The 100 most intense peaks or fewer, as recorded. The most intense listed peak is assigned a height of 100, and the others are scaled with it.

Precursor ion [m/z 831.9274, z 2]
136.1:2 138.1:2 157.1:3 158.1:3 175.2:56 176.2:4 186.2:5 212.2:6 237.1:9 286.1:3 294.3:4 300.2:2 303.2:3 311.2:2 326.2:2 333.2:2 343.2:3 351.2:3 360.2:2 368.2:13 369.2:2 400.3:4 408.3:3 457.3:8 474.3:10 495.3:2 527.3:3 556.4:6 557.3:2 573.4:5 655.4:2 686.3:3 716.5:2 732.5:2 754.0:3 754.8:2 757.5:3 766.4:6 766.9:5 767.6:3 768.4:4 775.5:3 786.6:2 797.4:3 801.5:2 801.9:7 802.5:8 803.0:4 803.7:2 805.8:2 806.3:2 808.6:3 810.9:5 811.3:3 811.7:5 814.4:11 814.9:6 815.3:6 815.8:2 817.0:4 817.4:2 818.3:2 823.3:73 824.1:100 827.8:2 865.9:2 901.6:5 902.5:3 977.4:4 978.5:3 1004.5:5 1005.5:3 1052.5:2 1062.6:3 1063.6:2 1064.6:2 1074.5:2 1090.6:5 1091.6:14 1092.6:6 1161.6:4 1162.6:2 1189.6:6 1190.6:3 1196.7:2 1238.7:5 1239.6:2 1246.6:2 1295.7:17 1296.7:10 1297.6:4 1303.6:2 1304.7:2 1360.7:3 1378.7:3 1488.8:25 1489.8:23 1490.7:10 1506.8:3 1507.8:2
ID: GGPRGFSCGSAIVGGGKR
Conf.: near certain
Formula: C69H115N25O21S
Calculated mass: 1661.8420 Da
Precursor error: -1.1 ppm
Explained intensity: 56%
Backbone bonds with an ion: 14 of 17
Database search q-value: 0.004
From protein: Keratin, type II cytoskeletal 4 (KRT4, P19013)
Observed mass: 1661.840 Da
Fragment annotation: [(157.1, "y1-H2O"), (158.1, "y1-NH3"), (175.2, "y1"), (212.2, "b3"), (303.2, "y2"), (351.2, "b4-NH3"), (360.2, "y3"), (368.2, "b4"), (369.2, "b4 13C"), (400.3, "y4-NH3"), (408.3, "b5-NH3"), (457.3, "y5-NH3"), (474.3, "y5"), (556.4, "y6-NH3"), (557.3, "y6-NH3 13C"), (573.4, "y6"), (686.3, "y7"), (757.5, "y8"), (802.5, "b9-NH3"), (823.3, "precursor-H2O(2+)"), (901.6, "y10"), (902.5, "y10 13C"), (977.4, "b11"), (978.5, "b11 13C"), (1004.5, "y11"), (1005.5, "y11 13C"), (1062.6, "a12"), (1074.5, "y12-NH3"), (1090.6, "b12"), (1091.6, "y12"), (1092.6, "y12 13C"), (1161.6, "a13"), (1189.6, "b13"), (1190.6, "b13 13C"), (1238.7, "y13"), (1239.6, "y13 13C"), (1246.6, "b14"), (1295.7, "y14"), (1296.7, "y14 13C"), (1303.6, "b15"), (1304.7, "b15 13C"), (1360.7, "b16"), (1488.8, "b17"), (1489.8, "b17 13C")]

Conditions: Material from Homo sapiens was analysed. Pilot clinical proteomics study testing whether proteins measured in residual ThinPrep cervical cytology samples (notably MCM3 and EVPL) can discriminate women with no lesion (NILM), ASC-US and low-grade lesion or worse (≥LSIL). These runs are the label-free DDA shotgun analyses of individual patient ThinPrep samples, measured in monthly batches on two Orbitrap instruments; targeted PRM was used for quantification. The sample: material: cervical cytology cells (ThinPrep liquid-based sample); method: Orbitrap Fusion Lumos, DDA. Cleaved with trypsin. Fragment tolerance: 0.5 m/z.